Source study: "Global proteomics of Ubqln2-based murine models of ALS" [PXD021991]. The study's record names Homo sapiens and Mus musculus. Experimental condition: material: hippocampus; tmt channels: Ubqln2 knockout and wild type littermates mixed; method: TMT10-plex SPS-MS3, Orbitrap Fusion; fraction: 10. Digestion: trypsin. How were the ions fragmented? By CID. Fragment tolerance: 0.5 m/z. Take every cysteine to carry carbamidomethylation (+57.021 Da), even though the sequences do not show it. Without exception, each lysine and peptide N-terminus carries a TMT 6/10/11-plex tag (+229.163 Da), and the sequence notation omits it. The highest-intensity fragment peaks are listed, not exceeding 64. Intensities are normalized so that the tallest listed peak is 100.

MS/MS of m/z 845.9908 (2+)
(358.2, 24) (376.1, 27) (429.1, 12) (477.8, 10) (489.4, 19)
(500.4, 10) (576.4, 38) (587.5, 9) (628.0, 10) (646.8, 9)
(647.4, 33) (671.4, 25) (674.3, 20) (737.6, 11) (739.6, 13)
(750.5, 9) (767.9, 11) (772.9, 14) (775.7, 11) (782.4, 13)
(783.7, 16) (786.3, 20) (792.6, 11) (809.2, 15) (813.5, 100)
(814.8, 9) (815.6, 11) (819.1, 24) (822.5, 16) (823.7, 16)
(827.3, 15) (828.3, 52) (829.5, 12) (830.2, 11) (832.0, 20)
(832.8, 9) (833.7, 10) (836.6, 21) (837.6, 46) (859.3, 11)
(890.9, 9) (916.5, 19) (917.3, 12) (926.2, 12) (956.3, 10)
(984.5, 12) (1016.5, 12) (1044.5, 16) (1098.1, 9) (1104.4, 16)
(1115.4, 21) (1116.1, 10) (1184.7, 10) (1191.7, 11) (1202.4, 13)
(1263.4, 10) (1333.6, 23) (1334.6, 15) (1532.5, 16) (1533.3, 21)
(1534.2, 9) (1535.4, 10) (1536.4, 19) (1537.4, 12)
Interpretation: QAASSLQ(deam)QASLK
Certainty: 95%
Mass error: +0.2 ppm
Bonds covered: 9 of 11
Observed mass: 1689.967 Da
Matched peaks: b1 = 358.2, y1 = 376.1, b2 = 429.1, y2 = 489.4, b3 = 500.4, y3 = 576.4, b4 or y9-18(2+) = 587.5, y4 = 647.4, b5 = 674.3, y5 = 775.7, b7 = 916.5, b8 = 1044.5, b9 = 1115.4, b10-18 = 1184.7, y9 = 1191.7, y11 = 1333.6, y11 iso1 = 1334.6